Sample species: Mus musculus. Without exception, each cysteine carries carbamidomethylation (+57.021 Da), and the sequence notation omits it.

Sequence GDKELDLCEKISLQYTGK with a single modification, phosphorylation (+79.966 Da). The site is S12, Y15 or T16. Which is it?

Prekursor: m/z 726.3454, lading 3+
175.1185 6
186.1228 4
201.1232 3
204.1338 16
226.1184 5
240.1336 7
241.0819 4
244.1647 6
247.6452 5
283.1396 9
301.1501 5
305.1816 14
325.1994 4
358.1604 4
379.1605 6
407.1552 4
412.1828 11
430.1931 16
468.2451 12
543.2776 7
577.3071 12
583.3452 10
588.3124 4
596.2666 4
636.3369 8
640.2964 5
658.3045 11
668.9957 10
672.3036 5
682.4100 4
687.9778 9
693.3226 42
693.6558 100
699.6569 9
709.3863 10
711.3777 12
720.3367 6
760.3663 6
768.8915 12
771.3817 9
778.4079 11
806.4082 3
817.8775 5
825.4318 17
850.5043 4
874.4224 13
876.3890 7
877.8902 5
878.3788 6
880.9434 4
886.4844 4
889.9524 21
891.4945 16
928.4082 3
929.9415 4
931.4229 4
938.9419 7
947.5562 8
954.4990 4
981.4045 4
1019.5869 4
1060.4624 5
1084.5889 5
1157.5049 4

With the modification at S12, the peptide reads GDKELDLCEKIS[Phospho]LQYTGK. The observation of y4 at 468.2451 and y6 at 709.3863 is consistent with S12 and inconsistent with Y15. Agreement with y3 at 305.1816, y4 at 468.2451 and y6 at 709.3863 is found for S12 but not for T16.

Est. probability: 99%
Fragment ions:
- y2-H2O, 186.1228
- y2, 204.1338
- b3-H2O, 283.1396
- b3, 301.1501
- y3, 305.1816
- int ELD, 358.1604
- b4-H2O, 412.1828
- b4, 430.1931
- y4, 468.2451
- b5, 543.2776
- b6-H2O, 640.2964
- b6, 658.3045
- y16³⁺, 668.9957
- y6, 709.3863
- y12-H3PO4²⁺, 711.3777
- precursor-H2O³⁺, 720.3367
- y12²⁺, 760.3663
- y13-H3PO4²⁺, 768.8915
- b7, 771.3817
- y7-H3PO4, 778.4079
- b14-H3PO4²⁺, 806.4082
- y13²⁺, 817.8775
- y14-H3PO4²⁺, 825.4318
- y14²⁺, 874.4224
- y7, 876.3890
- y15-H3PO4²⁺, 889.9524
- y8-H3PO4, 891.4945
- b15-NH3²⁺, 928.4082
- y15-H2O²⁺, 929.9415
- b8, 931.4229
- y15²⁺, 938.9419
- y9-H3PO4, 1019.5869
- b9, 1060.4624